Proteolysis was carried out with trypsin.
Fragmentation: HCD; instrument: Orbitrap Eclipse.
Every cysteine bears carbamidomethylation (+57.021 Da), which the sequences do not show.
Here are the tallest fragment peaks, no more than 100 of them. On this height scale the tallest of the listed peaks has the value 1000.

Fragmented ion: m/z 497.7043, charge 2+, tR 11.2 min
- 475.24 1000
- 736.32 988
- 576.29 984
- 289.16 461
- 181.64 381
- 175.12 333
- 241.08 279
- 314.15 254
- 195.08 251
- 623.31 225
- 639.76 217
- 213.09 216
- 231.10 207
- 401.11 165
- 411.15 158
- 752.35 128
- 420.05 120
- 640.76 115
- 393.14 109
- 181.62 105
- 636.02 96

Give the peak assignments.
y1 = 175.12; y2 = 289.16; y3 = 475.24; y4 = 576.29; y5 = 736.32; b2-H2O = 241.08; b3-H2O = 401.11; a2 = 231.10

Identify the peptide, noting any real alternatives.
EECTWNR
Estimated probability: 0.99
Other contenders: n/a

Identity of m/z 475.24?
m/z 475.24 is labelled y3, which refers to the last 3 residues (WNR), charge 1+.

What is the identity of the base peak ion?
m/z 475.24, ion y3, the last 3 residues (WNR), charge 1+.

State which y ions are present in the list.
y1, y2, y3, y4 and y5.

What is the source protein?
Putative zinc metalloproteinase YIL108W (YIL108W, P40483), residues 368 to 374.